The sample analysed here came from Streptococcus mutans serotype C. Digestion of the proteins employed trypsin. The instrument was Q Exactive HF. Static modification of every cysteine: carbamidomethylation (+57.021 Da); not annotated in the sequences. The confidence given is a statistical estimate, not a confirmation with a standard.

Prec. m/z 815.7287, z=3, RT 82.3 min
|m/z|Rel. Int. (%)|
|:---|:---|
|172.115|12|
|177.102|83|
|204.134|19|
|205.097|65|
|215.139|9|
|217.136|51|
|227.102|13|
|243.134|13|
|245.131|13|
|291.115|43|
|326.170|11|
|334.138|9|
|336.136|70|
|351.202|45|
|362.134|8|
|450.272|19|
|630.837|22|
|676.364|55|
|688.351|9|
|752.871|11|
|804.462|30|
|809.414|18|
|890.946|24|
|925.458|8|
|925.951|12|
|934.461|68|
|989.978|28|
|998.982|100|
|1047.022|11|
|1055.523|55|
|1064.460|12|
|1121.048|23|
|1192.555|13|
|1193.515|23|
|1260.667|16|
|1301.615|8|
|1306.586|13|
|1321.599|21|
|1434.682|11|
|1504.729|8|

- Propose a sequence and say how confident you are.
  GFMIESYLEDGRQDKPEVFGK, very strong, 99%

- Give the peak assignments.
  998.98: y17^2, 177.10: a2, 336.14: b3, 934.46: y16^2, 205.10: b2, 1055.52: y18^2, 676.36: y6, 217.14: int MI-CO, 351.20: y3, 804.46: y7, 989.98: y17-H2O^2, 890.95: y15^2, 1121.05: y19^2, 630.84: y11^2, 204.13: y2, 450.27: y4, 809.41: y14^2, 1260.67: y11, 243.13: int IE, 245.13: int MI, 227.10: int PE, 925.95: y16-NH3^2, 326.17: int PEV, 752.87: y13^2, 688.35: y12^2, 215.14: int IE-CO, 925.46: y16-H2O^2, 1504.73: y13